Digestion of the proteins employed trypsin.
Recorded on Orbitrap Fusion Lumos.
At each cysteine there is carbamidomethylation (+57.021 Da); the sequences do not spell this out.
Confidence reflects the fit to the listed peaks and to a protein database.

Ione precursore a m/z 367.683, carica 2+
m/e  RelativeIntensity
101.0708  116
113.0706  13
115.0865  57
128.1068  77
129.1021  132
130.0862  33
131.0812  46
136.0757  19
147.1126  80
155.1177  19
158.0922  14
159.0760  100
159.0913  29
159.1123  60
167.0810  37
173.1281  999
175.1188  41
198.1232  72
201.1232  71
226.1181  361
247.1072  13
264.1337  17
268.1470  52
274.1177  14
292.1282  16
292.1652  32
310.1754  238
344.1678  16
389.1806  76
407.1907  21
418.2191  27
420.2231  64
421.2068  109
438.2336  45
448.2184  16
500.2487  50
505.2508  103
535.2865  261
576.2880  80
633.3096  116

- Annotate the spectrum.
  {"a2": 131.0812, "y1-NH3": 158.0922, "b2": 159.0760, "immonium W": 159.0913, "y1": 175.1188, "y2-NH3": 344.1678, "y3": 418.2191, "y4": 505.2508, "y5": 576.2880, "y6": 633.3096}

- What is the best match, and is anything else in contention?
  {"TGASGWR": "secure, 99%"}

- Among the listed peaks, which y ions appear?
  y1, y3, y4, y5 and y6.

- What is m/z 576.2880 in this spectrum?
  The m/z 576.2880 peak is y5, meaning the last 5 residues (ASGWR), charge 1+.

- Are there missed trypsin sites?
  None present.